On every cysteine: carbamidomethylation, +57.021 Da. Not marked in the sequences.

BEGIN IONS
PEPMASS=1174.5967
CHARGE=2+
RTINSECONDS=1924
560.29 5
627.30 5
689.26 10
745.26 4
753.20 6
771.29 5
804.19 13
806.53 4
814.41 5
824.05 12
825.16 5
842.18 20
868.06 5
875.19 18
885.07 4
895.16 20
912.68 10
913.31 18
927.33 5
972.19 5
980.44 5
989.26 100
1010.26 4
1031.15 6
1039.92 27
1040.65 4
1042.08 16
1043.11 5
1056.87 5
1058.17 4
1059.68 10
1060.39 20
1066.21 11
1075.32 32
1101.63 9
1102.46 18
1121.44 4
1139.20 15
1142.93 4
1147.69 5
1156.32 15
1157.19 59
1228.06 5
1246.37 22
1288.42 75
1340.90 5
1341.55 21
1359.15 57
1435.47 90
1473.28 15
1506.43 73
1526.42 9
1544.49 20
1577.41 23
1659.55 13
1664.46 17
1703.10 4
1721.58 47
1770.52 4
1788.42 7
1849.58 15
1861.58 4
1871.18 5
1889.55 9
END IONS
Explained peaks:
560.29 y6+
689.26 y7+
804.19 y8+
875.19 y9+
989.26 y10+
1102.46 y11+
1288.42 y13+
1435.47 y14+
1506.43 y15+
1577.41 y16+
1664.46 y17+
1721.58 y18+
1849.58 y19+
1039.92 y21++
1075.32 y22++
627.30 b6+
771.29 b8+
842.18 b9+
913.31 b10+
1060.39 b11+
1246.37 b13+
1473.28 b15+
1544.49 b16+
1659.55 b17+
1788.42 b18+
1889.55 b19+
972.19 y10-NH3+
1156.32 y12-NH3+
980.44 y20-H2O++
753.20 b8-H2O+
824.05 b9-H2O+
895.16 b10-H2O+
1157.19 b12-H2O+
1341.55 b14-H2O+
1526.42 b16-H2O+
1770.52 b18-H2O+
885.07 a10+
1861.58 a19+
Assignment: VVATQQGSAAFDAINADETGIAAK
Estimated confidence: 99%
Lower-ranked matches: -
Modifications: none
Molecular formula: C100H162N28O37
Calculated monoisotopic mass: 2347.1656 Da
Precursor mass error: +5.7 ppm
Bonds covered: 16 of 23
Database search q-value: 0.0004
Species: Trichococcus patagoniensis
Neutral mass: 2347.179 Da
Order taken from the database: T4-Q5, D12-A13, G20-K24

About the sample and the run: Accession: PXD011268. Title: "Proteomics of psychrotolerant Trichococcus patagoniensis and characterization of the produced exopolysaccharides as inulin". The sample was sourced from Trichococcus patagoniensis. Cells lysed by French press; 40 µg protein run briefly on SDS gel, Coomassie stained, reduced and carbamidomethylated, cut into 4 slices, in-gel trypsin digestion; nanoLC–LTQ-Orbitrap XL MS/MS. Experimental condition: strain: DSM 18806T; material: cells; treatment: growth at 30 °C; extract: French press lysate, in-gel tryptic digest; fraction: gel slice c. Proteins were proteolysed with trypsin. Acquired with CID fragmentation. The fragment scans are low resolution (about ±0.5 m/z).